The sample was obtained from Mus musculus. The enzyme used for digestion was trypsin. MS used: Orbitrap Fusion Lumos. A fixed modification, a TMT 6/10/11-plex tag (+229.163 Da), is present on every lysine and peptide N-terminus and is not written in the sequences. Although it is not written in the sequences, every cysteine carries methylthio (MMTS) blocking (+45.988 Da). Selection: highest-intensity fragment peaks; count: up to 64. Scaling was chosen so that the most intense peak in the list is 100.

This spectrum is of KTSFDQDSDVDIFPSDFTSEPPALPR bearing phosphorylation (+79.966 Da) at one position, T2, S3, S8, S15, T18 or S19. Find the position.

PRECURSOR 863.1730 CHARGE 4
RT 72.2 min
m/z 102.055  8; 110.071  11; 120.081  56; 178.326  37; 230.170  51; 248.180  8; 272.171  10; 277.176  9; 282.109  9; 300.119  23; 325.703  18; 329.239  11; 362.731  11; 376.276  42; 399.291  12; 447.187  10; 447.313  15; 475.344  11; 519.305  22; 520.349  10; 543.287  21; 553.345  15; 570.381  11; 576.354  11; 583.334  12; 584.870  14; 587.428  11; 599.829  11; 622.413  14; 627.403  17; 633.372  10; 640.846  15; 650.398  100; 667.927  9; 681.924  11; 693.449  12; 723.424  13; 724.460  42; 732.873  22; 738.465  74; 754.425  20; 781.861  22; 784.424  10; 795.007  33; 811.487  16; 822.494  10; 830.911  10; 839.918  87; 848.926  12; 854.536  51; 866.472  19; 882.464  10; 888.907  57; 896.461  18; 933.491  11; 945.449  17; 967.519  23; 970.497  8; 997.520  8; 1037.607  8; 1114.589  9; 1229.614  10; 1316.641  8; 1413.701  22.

b5++ at 519.305, b6++ at 583.334 and b7++ at 640.846: consistent with S8, not with S3. Compatible with b5++ at 519.305, b6++ at 583.334 and b7++ at 640.846: S8. Not compatible: T2. The ion evidence from b9++ at 781.861, b11++ at 888.907 and y13 at 1413.701 matches a modified S8 and not a modification on S15. Position of the modification: S8. Written out: KTSFDQDS[Phospho]DVDIFPSDFTSEPPALPR.

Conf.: 0.90
Fragment assignments: {"immonium E": 102.055, "immonium F": 120.081, "whole tag": 230.170, "y2": 272.171, "y5++": 277.176, "internal PSD-H2O": 282.109, "internal PSD": 300.119, "y6++": 325.703, "internal FPSD": 447.187, "b5++": 519.305, "y5": 553.345, "b6++": 583.334, "b1": 587.428, "y6-NH3": 633.372, "b7++": 640.846, "y6": 650.398, "b9-H3PO4++": 732.873, "b9++": 781.861, "b11-H3PO4++": 839.918, "y8": 866.472, "b11++": 888.907, "b12-H3PO4++": 896.461, "b12++": 945.449, "y9": 967.519, "b5": 1037.607, "y10": 1114.589, "y11": 1229.614, "y12": 1316.641, "y13": 1413.701}